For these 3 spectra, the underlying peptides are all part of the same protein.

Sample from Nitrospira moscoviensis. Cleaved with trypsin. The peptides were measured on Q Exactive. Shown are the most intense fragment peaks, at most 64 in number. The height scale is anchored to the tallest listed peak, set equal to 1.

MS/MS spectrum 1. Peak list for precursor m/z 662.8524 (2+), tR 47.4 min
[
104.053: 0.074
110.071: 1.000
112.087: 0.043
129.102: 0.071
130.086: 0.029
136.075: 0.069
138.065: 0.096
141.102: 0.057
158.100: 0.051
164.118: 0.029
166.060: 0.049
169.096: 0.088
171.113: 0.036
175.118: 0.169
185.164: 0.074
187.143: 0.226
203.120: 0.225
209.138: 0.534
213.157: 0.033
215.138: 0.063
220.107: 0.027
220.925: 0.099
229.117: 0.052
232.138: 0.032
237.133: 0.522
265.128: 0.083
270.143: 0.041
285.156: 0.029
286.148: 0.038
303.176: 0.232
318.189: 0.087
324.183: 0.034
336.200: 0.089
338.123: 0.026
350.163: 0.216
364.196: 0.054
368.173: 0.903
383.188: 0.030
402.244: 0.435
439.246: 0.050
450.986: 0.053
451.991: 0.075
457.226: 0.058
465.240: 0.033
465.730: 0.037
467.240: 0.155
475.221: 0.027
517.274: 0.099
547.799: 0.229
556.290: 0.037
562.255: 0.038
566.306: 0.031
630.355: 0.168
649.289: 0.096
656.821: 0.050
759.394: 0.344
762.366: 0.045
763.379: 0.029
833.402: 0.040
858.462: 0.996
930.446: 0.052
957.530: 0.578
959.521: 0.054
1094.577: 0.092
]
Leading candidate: MVHVVELDVAGR [very high]
What each peak is: 104.053 -> immonium M | 110.071 -> immonium H | 112.087 -> immonium R-NH3 | 171.113 -> internal VA | 175.118 -> y1 | 203.120 -> a2 | 209.138 -> internal VH-CO | 229.117 -> internal VE | 232.138 -> y2 | 237.133 -> internal VH | 286.148 -> y3-NH3 | 303.176 -> y3 | 336.200 -> internal VHV | 350.163 -> b3-H2O | 368.173 -> b3 | 402.244 -> y4 | 439.246 -> a4 | 457.226 -> internal VELD | 465.240 -> internal HVVE | 467.240 -> b4 | 517.274 -> y5 | 547.799 -> y10^2+ | 566.306 -> b5 | 630.355 -> y6 | 759.394 -> y7 | 858.462 -> y8 | 957.530 -> y9

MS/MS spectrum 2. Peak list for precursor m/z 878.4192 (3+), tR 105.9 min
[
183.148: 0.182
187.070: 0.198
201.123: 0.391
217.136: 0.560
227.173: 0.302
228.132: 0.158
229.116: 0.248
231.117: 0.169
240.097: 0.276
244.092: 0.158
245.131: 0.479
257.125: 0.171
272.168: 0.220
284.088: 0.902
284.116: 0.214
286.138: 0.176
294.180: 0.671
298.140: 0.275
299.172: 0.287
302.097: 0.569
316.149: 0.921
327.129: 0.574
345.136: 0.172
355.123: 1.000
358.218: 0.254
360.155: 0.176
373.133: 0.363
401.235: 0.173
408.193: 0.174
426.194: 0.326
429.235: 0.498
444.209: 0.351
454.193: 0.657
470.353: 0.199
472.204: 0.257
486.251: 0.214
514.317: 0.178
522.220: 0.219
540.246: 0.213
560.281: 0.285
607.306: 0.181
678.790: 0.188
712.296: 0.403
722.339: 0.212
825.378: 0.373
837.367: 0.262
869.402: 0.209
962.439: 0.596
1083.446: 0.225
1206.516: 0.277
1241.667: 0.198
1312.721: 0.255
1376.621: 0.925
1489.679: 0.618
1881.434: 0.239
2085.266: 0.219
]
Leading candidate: EGDAVMILSDILGLEDHLGDMDFK [very high]
What each peak is: 187.070 -> b2 | 201.123 -> internal LS | 217.136 -> internal MI-CO | 227.173 -> internal IL | 229.116 -> internal DI | 231.117 -> internal VM | 244.092 -> internal GDA | 245.131 -> internal MI | 284.088 -> b3-H2O | 286.138 -> internal DAV | 294.180 -> y2 | 298.140 -> internal LSD-H2O | 302.097 -> b3 | 316.149 -> internal LSD | 355.123 -> b4-H2O | 358.218 -> internal MIL | 373.133 -> b4 | 429.235 -> internal ILSD | 444.209 -> a5 | 454.193 -> b5-H2O | 472.204 -> b5 | 540.246 -> y4 | 712.296 -> y6 | 825.378 -> y7 | 962.439 -> y8 | 1206.516 -> y10 | 1376.621 -> y12 | 1489.679 -> y13

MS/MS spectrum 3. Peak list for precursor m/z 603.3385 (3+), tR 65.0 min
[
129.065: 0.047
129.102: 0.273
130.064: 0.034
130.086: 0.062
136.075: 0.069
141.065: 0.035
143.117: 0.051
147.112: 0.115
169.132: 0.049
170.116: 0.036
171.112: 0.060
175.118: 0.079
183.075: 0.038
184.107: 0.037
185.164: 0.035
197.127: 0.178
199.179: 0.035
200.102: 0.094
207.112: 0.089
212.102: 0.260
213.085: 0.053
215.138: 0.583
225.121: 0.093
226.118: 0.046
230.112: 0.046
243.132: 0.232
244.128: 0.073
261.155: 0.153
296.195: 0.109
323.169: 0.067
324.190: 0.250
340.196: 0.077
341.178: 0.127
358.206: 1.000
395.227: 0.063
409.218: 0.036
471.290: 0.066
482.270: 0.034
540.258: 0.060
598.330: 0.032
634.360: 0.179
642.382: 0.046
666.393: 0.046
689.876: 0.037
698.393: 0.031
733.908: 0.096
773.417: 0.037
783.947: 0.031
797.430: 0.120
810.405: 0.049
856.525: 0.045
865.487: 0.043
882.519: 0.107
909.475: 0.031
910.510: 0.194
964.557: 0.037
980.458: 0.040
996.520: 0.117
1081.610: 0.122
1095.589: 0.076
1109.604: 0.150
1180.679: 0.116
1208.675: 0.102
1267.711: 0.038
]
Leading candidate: ELVAQPIRDAIMIPNK [very high]
What each peak is: 129.102 -> y1-H2O | 130.086 -> y1-NH3 | 143.117 -> internal VA-CO | 147.112 -> y1 | 171.112 -> internal VA | 184.107 -> internal PN-CO | 200.102 -> internal AQ | 212.102 -> internal PN | 215.138 -> a2 | 225.121 -> b2-H2O | 226.118 -> internal QP | 243.132 -> b2 | 244.128 -> y2-NH3 | 261.155 -> y2 | 324.190 -> b3-H2O | 340.196 -> y3-H2O | 341.178 -> y3-NH3 | 358.206 -> y3 | 395.227 -> b4-H2O | 471.290 -> y4 | 482.270 -> internal PIRD | 634.360 -> y11^2+ | 666.393 -> internal PIRDAI | 689.876 -> y12-NH3^2+ | 698.393 -> y12^2+ | 733.908 -> y13^2+ | 1267.711 -> y11

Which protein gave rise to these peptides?
Polyribonucleotide nucleotidyltransferase (pnp, A0A0K2GJQ2).

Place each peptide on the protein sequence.
MVHVVELDVAGR (1-12), ELVAQPIRDAIMIPNK (246-261), EGDAVMILSDILGLEDHLGDMDFK (469-492).

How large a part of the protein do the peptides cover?
The covered part amounts to 52 of 705 residues (7%).